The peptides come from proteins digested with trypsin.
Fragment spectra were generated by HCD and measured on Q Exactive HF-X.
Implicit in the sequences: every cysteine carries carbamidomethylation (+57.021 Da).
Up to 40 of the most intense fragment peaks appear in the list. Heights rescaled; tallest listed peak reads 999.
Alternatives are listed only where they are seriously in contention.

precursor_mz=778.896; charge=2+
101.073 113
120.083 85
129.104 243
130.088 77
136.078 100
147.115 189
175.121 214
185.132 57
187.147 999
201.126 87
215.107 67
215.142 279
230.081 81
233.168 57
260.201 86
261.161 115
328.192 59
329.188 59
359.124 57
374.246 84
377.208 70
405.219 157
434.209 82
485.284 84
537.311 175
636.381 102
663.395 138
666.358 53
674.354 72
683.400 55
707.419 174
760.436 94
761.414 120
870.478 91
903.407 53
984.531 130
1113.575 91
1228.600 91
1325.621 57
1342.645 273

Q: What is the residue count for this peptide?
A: Peptide length = 13 residues.

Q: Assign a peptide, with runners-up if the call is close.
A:
#1 TINDENYAVNYLK (0.99)

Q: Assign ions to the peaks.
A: 147.115: y1, 260.201: y2, 537.311: y4, 636.381: y5, 707.419: y6, 870.478: y7, 984.531: y8, 1113.575: y9, 1228.600: y10, 1342.645: y11, 215.142: b2, 329.188: b3, 129.104: y1-H2O, 130.088: y1-NH3, 1325.621: y11-NH3, 187.147: a2, 230.081: ND internal, 359.124: NDE internal, 136.078: imm Y

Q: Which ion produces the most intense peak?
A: The peak at m/z 187.147 is assigned to a2, which represents the first 2 residues (TI), charge 1+, minus CO.

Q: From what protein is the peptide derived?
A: AzlC family ABC transporter permease (RAK27_03630, A0AAW9JVR9, Carnobacterium maltaromaticum), residues 109 to 121.

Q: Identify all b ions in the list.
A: b2 and b3.